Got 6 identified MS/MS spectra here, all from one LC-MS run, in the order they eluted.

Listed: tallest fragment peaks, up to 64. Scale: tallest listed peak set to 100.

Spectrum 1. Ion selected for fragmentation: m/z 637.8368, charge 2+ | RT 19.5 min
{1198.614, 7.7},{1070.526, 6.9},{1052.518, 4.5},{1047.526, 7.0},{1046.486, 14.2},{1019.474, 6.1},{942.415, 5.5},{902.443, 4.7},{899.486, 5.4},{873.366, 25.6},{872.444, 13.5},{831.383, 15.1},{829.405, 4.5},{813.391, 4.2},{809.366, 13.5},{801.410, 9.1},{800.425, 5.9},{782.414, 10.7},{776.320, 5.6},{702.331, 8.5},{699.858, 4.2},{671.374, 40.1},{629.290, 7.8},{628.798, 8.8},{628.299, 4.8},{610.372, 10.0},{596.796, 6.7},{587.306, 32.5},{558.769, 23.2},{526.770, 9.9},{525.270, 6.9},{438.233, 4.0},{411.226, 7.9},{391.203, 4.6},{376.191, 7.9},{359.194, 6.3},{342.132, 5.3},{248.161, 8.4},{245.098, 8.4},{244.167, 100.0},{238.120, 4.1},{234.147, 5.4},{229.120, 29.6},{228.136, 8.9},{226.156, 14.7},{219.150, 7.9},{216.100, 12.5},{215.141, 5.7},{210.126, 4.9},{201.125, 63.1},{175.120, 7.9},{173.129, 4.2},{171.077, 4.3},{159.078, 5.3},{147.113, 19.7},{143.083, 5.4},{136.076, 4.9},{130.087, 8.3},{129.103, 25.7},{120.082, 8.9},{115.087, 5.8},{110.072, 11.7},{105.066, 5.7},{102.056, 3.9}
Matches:
- VEFVEPPKDSK, probability 0.99
Bonds covered: 6 of 10; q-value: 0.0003; Protein's organism: Saccharomyces cerevisiae
Annotation:
Imm-E: 102.056
Imm-F: 120.082
y1-H2O: 129.103
y1-NH3: 130.087
y1: 147.113
a2: 201.125
b2: 229.120
y2: 234.147
b3: 376.191
internal PPKDS: 525.270
y6: 671.374
y7-H2O: 782.414
y7: 800.425
y8: 899.486

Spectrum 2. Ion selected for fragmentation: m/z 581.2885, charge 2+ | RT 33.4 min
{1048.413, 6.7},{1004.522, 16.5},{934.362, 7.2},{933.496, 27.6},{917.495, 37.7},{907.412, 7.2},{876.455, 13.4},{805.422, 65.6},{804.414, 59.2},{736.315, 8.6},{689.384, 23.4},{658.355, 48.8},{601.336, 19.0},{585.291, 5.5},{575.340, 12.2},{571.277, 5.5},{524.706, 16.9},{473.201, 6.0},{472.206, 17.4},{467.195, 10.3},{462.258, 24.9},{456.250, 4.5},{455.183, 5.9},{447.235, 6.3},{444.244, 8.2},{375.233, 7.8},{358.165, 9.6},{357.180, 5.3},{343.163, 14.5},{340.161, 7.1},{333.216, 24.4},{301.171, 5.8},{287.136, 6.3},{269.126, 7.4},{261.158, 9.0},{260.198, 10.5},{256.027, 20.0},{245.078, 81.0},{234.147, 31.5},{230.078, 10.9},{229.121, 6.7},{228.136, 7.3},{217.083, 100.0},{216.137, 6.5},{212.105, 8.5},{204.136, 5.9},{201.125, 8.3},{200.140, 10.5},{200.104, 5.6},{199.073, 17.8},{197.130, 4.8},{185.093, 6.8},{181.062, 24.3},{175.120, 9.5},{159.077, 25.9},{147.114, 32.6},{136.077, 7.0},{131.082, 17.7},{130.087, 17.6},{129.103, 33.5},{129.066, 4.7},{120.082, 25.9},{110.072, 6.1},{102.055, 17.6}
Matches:
- DELDNIEVSK, probability 0.99
Bonds covered: 8 of 9; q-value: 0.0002; Protein's organism: Saccharomyces cerevisiae
Annotation:
Imm-E: 102.055
y1-H2O: 129.103
y1-NH3: 130.087
y1: 147.114
internal NI-CO: 200.140
internal LD-CO: 201.125
y2-H2O: 216.137
a2: 217.083
internal NI: 228.136
internal LD: 229.121
internal DN: 230.078
y2: 234.147
b2: 245.078
y3: 333.216
internal LDN: 343.163
internal NIE: 357.180
b3: 358.165
y4-H2O: 444.244
b4-H2O: 455.183
internal LDNI: 456.250
y4: 462.258
internal ELDN: 472.206
y5: 575.340
y6: 689.384
y7: 804.414
y8: 917.495

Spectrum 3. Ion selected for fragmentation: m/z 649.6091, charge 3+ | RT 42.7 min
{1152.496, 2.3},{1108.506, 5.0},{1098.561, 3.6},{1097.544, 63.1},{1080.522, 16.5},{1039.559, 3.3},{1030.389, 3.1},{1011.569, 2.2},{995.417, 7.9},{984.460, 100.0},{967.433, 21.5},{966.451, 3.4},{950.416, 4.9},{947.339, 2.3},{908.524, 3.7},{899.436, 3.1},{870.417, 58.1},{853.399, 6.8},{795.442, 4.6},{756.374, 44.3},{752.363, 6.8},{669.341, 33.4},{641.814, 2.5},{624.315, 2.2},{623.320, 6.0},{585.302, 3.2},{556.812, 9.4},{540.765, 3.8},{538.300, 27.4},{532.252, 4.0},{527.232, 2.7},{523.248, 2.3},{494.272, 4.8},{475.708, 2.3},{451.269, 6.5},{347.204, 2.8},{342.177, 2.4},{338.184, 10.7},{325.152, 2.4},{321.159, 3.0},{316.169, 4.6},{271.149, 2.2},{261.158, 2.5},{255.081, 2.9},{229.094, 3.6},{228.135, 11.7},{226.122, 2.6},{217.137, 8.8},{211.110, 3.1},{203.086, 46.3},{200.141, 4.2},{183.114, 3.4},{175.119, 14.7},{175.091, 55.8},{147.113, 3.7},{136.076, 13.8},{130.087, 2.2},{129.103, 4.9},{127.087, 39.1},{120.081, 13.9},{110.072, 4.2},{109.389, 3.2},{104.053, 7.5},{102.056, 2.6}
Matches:
- YSDAHDEETFEEFTAR, probability 0.90
Bonds covered: 7 of 15; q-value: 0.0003; Protein's organism: Saccharomyces cerevisiae
Annotation:
Imm-E: 102.056
Imm-H: 110.072
Imm-F: 120.081
Imm-Y: 136.076
y1: 175.119
y3: 347.204
y4: 494.272
y5: 623.320
y6: 752.363
y7: 899.436
b8: 947.339
Probable co-eluting peptide: AMLNNSMSLYR (2+), giving b2 203.086, b3 316.169, y2 338.184, y3 451.269, y4 538.300, y5 669.341, y6 756.374, y7 870.417, y8 984.460, y9 1097.544

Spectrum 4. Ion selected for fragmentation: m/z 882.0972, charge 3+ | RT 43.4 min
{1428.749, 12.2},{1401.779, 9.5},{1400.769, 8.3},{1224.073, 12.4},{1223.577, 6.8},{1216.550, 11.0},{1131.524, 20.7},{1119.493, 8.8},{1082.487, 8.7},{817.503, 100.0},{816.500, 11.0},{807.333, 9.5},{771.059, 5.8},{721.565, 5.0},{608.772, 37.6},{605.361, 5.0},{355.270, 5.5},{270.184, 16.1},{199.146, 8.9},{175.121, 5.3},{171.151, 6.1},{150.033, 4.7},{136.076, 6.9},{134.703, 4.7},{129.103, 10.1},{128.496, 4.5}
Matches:
- VVAIVESTMRDQVPPNTPSDDMSR, probability 0.90
Bonds covered: 7 of 23; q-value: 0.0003; Protein's organism: Saccharomyces cerevisiae
Annotation:
a2: 171.151
y1: 175.121
b2: 199.146
b3: 270.184
y11^2+: 608.772
y7: 807.333
y10: 1119.493
y20^2+: 1131.524
y11: 1216.550
y22^2+: 1223.577
y22^2+ isotope: 1224.073
a13: 1400.769
a13 isotope: 1401.779
b13: 1428.749

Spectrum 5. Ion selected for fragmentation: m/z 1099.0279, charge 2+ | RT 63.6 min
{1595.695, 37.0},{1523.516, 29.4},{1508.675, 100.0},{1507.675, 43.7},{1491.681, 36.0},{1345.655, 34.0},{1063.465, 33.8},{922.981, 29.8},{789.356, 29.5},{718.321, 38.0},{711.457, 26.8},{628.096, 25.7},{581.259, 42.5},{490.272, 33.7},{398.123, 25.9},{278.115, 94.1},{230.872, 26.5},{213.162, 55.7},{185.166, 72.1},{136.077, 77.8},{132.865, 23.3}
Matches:
- LVYNLSPSFNWSAHGFDDK, probability 0.90
Bonds covered: 6 of 18; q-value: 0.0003; Protein's organism: Saccharomyces cerevisiae
Annotation:
Imm-Y: 136.077
a2: 185.166
b2: 213.162
internal YN: 278.115
b4: 490.272
y5: 581.259
y6: 718.321
y7: 789.356
y13: 1507.675

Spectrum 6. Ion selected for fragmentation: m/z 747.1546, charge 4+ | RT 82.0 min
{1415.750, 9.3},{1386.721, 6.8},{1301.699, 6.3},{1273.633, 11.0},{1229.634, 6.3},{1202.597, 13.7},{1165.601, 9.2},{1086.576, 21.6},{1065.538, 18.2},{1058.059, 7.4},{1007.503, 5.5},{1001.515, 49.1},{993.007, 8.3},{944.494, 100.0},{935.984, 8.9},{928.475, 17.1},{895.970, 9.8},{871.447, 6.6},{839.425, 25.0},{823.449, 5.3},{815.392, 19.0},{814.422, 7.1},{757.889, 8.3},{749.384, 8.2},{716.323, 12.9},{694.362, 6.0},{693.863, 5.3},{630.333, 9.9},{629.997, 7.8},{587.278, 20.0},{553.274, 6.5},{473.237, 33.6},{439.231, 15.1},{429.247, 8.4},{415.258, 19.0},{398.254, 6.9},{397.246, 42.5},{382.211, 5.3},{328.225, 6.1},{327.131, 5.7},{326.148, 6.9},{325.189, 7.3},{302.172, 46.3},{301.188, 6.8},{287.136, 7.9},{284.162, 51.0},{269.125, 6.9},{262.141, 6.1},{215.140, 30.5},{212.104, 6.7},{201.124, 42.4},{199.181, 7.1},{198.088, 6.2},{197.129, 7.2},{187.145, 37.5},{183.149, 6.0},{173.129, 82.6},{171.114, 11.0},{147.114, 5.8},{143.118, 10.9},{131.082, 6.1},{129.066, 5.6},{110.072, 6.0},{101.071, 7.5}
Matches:
- SITLLGAGTGINPLYQLAHHIVENPNDK, probability 0.99
Bonds covered: 23 of 27; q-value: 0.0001; Protein's organism: Saccharomyces cerevisiae
Annotation:
Imm-Q: 101.071
Imm-H: 110.072
internal GA: 129.066
internal LG-CO: 143.118
y1: 147.114
internal LG: 171.114
a2: 173.129
internal IT-CO: 187.145
internal IT-H2O: 197.129
b2: 201.124
internal NP: 212.104
internal IT: 215.140
y2: 262.141
b3-H2O: 284.162
internal GAGT: 287.136
b3: 302.172
internal INP: 325.189
internal NPN: 326.148
internal PND: 327.131
internal ITL: 328.225
internal GINP: 382.211
b4-H2O: 397.246
b4: 415.258
y4: 473.237
y5: 587.278
y16^3+: 629.997
y16^3+ isotope: 630.333
y12^2+: 693.863
y12^2+ isotope: 694.362
y6: 716.323
y13-NH3^2+: 749.384
y13^2+: 757.889
y7: 815.392
y14^2+: 839.425
y15^2+: 895.970
y8: 928.475
y16-NH3^2+: 935.984
y16^2+: 944.494
y17-NH3^2+: 993.007
y17^2+: 1001.515
y18^2+: 1058.059
y9: 1065.538
y19^2+: 1086.576
y21^2+: 1165.601
y10: 1202.597
y23^2+: 1229.634
y11: 1273.633
y12: 1386.721

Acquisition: The sample comes from Saccharomyces cerevisiae. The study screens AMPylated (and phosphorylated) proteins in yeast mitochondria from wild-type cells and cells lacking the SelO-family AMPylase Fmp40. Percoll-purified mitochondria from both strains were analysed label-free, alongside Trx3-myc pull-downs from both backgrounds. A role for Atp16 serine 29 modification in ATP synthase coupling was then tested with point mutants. Conditions of this sample: material: mitochondria; genotype: fmp40 deletion; method: Orbitrap Exploris 480, DDA positive mode. Digestion: trypsin. The method of fragmentation was HCD.